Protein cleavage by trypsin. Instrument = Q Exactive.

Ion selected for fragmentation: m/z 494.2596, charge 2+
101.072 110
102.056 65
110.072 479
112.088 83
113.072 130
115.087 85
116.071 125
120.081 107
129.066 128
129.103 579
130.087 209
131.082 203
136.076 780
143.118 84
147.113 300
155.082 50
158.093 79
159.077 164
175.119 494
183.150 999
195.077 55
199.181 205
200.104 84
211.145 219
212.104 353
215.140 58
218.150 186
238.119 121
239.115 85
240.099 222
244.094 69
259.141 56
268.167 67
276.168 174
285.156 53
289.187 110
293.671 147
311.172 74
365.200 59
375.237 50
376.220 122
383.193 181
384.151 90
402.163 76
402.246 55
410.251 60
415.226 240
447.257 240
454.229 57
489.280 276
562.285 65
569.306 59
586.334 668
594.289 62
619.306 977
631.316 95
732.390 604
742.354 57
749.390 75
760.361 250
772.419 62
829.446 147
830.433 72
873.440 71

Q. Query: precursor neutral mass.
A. 986.505 Da; that is (m/z − 1.00728) times 2.

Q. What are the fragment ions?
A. 147.11 = y1 +K | 218.15 = y2 +A | 289.19 = y3 +A | 376.22 = y4 +S | 447.26 = y5 +A | 562.29 = y6 +D | 619.31 = y7 +G | 732.39 = y8 +L | 829.45 = y9 +P | 415.23 = y9(2+) | 159.08 = b2 +GT | 129.10 = y1-H2O | 130.09 = y1-NH3 | 238.12 = b3-H2O | 594.29 = b7-H2O | 131.08 = a2 | 244.09 = internal-GDA | 268.17 = internal-PLG | 383.19 = internal-PLGD | 454.23 = internal-PLGDA

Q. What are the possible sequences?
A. GTPLGDASAAK (firm, 99%)

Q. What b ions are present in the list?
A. b2.